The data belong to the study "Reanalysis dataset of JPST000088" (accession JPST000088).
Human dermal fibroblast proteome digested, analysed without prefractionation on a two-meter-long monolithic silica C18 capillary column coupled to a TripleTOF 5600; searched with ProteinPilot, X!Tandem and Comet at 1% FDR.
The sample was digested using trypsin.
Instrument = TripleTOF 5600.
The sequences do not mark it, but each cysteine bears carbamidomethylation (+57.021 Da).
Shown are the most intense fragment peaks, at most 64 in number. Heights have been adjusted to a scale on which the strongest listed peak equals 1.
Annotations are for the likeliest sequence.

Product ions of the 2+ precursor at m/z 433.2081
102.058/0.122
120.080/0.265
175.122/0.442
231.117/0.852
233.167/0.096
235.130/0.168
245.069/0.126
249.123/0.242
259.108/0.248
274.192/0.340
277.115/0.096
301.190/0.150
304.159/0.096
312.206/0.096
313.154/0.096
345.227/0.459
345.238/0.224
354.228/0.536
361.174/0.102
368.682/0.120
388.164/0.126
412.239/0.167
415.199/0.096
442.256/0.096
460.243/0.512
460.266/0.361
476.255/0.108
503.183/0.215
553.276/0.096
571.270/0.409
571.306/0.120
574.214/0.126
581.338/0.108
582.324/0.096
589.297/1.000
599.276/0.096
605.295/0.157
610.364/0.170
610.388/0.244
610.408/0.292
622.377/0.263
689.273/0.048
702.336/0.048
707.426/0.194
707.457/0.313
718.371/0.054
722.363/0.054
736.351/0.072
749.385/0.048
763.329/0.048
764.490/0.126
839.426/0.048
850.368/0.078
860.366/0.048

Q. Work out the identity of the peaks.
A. 175.122 -> y1, 274.192 -> y2, 345.227 -> y3, 460.243 -> y4, 589.297 -> y5, 736.351 -> y6, 368.682 -> y6(2+), 277.115 -> b2, 259.108 -> b2-18, 503.183 -> b4-18, 574.214 -> b5-18, 249.123 -> a2, 120.080 -> immonium F

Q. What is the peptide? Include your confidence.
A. EFEDAVR, probability 0.99

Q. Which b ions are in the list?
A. b2.